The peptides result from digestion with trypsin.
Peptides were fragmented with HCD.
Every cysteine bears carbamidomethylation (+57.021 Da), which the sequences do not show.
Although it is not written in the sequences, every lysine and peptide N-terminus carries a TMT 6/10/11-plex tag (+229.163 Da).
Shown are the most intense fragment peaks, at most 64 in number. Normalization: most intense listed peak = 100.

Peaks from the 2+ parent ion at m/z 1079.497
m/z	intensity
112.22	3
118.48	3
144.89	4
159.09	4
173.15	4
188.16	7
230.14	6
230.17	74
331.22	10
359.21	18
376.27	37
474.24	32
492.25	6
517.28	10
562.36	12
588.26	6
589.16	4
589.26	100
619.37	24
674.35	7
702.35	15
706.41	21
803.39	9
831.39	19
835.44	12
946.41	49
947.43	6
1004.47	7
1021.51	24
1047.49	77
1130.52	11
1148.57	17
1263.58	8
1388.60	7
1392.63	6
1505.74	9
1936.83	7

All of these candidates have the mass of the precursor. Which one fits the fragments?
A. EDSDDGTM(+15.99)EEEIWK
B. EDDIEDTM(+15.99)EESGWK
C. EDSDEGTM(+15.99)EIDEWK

Option: B; peptide: EDDIEDTM(+15.99)EESGWK. Matching b and y ions: 4 for A, 11 for B and 4 for C.

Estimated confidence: 0.99
Peak labels: 159.09 immonium W, 230.17 tag ion, 331.22 a1, 359.21 b1, 376.27 y1, 474.24 b2, 562.36 y2, 589.26 b3, 619.37 y3, 702.35 b4, 706.41 y4, 803.39 a5, 831.39 b5, 835.44 y5, 946.41 b6, 1047.49 prec-CH4SO++, 1148.57 y8-CH4SO